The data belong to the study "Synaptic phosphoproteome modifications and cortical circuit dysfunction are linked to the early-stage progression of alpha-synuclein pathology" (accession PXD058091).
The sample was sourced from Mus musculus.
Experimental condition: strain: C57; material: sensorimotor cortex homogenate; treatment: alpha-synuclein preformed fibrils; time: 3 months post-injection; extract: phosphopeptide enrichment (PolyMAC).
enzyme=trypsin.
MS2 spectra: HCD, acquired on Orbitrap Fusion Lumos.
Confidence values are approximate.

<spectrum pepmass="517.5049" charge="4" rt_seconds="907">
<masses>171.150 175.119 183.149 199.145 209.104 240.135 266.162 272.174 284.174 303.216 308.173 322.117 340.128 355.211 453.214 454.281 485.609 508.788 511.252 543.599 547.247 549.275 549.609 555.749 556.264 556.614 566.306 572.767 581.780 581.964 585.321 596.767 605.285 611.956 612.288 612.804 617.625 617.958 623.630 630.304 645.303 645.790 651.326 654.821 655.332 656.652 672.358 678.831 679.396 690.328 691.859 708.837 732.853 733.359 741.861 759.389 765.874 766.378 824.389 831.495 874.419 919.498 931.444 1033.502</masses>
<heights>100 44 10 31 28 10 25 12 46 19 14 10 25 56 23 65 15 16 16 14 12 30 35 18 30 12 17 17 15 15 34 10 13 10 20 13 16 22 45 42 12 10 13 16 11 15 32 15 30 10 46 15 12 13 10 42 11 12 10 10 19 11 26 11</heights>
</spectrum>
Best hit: VVSDHLKENNGDSSMVAHK
Match confidence: 99%
Next best: none
Modifications: none
Elemental formula: C85H139N27O31S
Matched intensity: 50%
Cleavages seen: 11 of 18
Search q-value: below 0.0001
Source protein: Protein phosphatase 1E (Ppm1e, Q80TL0)
Taxon: Mus musculus
Fragment assignments: 171.15 -> a2+, 199.15 -> b2+, 209.10 -> internal-AH, 266.16 -> y2-H2O+, 284.17 -> y2+, 308.17 -> internal-VAH, 322.12 -> internal-SDH-H2O, 340.13 -> internal-SDH, 355.21 -> y3+, 453.21 -> internal-SDHL, 454.28 -> y4+, 585.32 -> y5+, 623.63 -> y17+++, 654.82 -> b12++, 655.33 -> y6-NH3+, 656.65 -> y18+++, 672.36 -> y6+, 708.84 -> y13++, 732.85 -> b14-H2O++, 733.36 -> b14-H2O++ M+1, 741.86 -> b14++, 759.39 -> y7+, 874.42 -> y8+, 931.44 -> y9+